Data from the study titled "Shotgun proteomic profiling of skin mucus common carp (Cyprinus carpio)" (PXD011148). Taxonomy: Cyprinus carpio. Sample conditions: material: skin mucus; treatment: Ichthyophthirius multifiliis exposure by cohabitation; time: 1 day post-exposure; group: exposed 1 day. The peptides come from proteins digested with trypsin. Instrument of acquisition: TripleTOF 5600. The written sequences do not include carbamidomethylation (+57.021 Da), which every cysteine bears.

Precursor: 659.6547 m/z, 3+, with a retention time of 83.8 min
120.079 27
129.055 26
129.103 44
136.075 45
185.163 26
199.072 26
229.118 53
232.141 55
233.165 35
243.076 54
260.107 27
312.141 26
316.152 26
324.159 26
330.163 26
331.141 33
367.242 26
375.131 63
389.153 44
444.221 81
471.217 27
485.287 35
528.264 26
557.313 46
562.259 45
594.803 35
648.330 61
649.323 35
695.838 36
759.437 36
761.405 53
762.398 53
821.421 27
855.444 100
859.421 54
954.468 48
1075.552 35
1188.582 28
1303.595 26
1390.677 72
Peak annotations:
855.44 → y6
1188.58 → y9 +FSV
594.80 → y9++
1390.68 → y11 +SD
695.84 → y11++
859.42 → y14++ +DLV
260.11 → b2 +VC
375.13 → b3 +D
120.08 → F immonium
Putative peptide: VCDLVSDFSVFEEKFR
P(correct): 90%
Other possibilities: nothing close
Elemental formula: C89H133N21O28S
Precursor mass error: +3.7 ppm
Explained intensity: 27%
Cleavages seen: 5 of 15
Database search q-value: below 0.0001
Precursor neutral mass: 1975.942 Da
Stretches of unproven order: V1-C2, L4-V5, S6-D7, F8-V10, F11-R16